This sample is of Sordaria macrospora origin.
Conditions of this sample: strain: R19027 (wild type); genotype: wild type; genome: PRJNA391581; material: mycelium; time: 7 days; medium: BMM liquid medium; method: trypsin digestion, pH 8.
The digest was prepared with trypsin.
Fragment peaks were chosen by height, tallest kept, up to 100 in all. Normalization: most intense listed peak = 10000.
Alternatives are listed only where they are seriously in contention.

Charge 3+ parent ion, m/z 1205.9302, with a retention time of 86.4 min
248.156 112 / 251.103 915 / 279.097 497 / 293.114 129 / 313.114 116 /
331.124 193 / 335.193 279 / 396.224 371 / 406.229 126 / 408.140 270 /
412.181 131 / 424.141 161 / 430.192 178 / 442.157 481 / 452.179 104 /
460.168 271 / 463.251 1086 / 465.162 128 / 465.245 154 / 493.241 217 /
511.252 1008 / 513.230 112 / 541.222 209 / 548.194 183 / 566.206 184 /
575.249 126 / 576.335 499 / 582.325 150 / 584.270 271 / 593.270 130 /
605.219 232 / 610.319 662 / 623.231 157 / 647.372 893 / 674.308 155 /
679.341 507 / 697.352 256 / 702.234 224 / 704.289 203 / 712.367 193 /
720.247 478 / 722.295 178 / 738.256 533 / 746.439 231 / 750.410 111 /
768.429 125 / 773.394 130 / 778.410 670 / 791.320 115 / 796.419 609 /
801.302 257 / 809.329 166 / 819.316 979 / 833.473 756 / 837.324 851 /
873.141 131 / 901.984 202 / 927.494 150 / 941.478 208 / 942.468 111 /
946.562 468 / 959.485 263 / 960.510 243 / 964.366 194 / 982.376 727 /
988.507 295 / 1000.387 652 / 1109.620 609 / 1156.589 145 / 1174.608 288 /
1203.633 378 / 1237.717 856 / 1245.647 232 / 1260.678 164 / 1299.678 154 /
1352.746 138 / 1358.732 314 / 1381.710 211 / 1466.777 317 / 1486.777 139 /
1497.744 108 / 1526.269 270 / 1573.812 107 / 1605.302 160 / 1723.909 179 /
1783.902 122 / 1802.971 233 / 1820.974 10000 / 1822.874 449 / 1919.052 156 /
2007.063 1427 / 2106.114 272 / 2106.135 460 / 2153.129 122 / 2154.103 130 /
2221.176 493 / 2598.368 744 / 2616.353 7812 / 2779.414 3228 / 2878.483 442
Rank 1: DYEGTGDVYPLGQDVSVPGSLNDKYLSVAIGASTK (0.99)
Theoretical neutral mass: 3614.7628 Da | Precursor mass error: +1.6 ppm | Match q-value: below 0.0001 | From protein: APP protein (app, Q50JB7) | Position in protein: 17-51 | Observed mass: 3614.769 Da | Order not shown by the fragments: D1-Y2, P10-L11, G12-Q13, S16-V17, G19-L21, T34-K35
Matched peaks: y2 248.156, y3 335.193, y4 406.229, y5 463.251, y6 576.335, y7 647.372, y8 746.439, y9 833.473, y10 946.562, y11 1109.620, y12 1237.717, y13 1352.746, y14 1466.777, y17 1723.909, y18 1820.974, y20 2007.063, y21 2106.135, y22 2221.176, y24++ 1203.633, y26 2616.353, y27 2779.414, y28 2878.483, b2 279.097, b3 408.140, b4 465.162, b5 566.206, b6 623.231, b7 738.256, b8 837.324, b9 1000.387, y18-H2O 1802.971, y18-H2O++ 901.984, y26-H2O 2598.368, y26-H2O++ 1299.678, y27-NH3++ 1381.710, b5-H2O 548.194, b6-H2O 605.219, b7-H2O 720.247, b8-H2O 819.316, b9-H2O 982.376, a2 251.103, a8 809.329, YE internal 293.114, GTGD internal 331.124, PLGQ internal 396.224, QDVS internal 430.192, PLGQD internal 511.252, PGSLND internal 584.270, PLGQDV internal 610.319